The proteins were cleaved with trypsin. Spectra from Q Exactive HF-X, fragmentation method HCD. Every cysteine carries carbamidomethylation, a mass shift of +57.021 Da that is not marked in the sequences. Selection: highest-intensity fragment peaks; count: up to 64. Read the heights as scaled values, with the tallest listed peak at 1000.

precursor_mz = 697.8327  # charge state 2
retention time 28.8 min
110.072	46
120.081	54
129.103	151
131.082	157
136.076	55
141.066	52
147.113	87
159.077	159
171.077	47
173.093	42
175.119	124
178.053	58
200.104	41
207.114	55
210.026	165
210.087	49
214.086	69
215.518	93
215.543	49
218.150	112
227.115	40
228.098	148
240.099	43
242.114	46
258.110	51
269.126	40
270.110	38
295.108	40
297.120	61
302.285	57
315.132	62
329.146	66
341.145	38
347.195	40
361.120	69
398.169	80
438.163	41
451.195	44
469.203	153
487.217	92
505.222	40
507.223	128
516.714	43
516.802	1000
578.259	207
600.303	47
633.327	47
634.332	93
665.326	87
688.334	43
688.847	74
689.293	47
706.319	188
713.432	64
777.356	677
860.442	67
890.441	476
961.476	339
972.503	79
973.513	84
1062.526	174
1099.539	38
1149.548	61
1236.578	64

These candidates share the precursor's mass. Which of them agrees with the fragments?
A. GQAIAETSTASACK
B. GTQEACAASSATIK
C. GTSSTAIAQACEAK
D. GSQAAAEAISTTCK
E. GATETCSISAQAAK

C - GTSSTAIAQACEAK.

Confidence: secure
Assignments: 147.113 (y1), 218.150 (y2), 347.195 (y3), 507.223 (y4), 578.259 (y5), 706.319 (y6), 777.356 (y7), 890.441 (y8), 961.476 (y9), 1062.526 (y10), 1149.548 (y11), 1236.578 (y12), 159.077 (b2), 505.222 (b6), 129.103 (y1-18), 689.293 (y6-17), 141.066 (b2-18), 228.098 (b3-18), 315.132 (b4-18), 487.217 (b6-18), 600.303 (b7-18), 131.082 (a2), 173.093 (TA internal), 200.104 (AQ internal), 361.120 (ACE internal)